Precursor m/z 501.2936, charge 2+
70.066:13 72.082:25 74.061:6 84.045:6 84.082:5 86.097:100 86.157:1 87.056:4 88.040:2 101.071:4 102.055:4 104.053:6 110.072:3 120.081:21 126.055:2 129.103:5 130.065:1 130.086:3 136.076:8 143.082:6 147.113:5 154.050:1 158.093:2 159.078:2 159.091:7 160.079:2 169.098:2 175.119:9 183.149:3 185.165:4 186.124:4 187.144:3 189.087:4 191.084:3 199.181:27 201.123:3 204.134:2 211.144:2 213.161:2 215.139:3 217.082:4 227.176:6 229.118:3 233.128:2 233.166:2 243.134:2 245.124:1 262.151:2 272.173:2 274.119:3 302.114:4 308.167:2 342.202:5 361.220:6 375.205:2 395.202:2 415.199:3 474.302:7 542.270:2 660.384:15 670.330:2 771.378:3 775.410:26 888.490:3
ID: LLDWLVSR - confident
Calculated mass: 1000.5706 Da | Error: +2.1 ppm | Explained intensity: 62% | Bonds covered: 7 of 7 | Stretches of unproven order: none
Fragment assignments: imm L/I 86.097, a2 199.181, y6 775.410, imm V 72.082, y5 660.384, y1 175.119, y4 474.302, imm W 159.091, y3 361.220, b2 227.176, b3 342.202, internal LV-CO 185.165, internal DW 302.114, y7 888.490, internal DW-CO 274.119, internal LDW 415.199, internal LD-CO 201.123, internal LD 229.118, y2 262.151, y1-NH3 158.093, imm D 88.040, internal LV 213.161, y2-NH3 245.124

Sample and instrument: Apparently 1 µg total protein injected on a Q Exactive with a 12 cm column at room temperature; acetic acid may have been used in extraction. Protease used: trypsin. Fragment ions were generated by HCD.